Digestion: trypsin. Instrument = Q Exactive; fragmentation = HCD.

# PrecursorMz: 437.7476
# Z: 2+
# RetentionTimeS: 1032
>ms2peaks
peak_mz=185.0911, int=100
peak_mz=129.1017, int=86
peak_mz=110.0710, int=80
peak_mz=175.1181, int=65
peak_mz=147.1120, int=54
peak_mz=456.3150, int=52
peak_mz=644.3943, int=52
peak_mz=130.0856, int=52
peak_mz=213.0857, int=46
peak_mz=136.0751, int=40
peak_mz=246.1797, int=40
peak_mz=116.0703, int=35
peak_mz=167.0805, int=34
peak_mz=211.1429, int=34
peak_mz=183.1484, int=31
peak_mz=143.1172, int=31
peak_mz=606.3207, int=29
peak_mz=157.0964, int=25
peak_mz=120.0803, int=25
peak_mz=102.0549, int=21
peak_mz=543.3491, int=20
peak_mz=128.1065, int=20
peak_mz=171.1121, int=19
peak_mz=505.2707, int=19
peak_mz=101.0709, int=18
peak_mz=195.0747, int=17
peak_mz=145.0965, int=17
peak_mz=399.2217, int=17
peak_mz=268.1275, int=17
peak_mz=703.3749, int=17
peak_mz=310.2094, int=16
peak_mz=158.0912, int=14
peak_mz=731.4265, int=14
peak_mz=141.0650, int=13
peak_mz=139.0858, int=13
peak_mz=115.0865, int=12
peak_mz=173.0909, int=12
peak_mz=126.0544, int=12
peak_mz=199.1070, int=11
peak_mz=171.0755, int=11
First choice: TETSPVLK (confidence 85%) / TETPIVSK (confidence 10%)
The fragments do not clearly separate these candidates.
Elemental formula: C38H67N9O14
Precursor mass error: -0.1 ppm
Matched intensity: 31%
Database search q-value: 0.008
Residues the ladder does not order: T1-E2, P5-L7
Matched peaks (top candidate): 102.05 is imm E, 129.10 is y1-H2O, 130.09 is y1-NH3, 147.11 is y1, 213.09 is b2-H2O, 456.32 is y4, 543.35 is y5, 644.39 is y6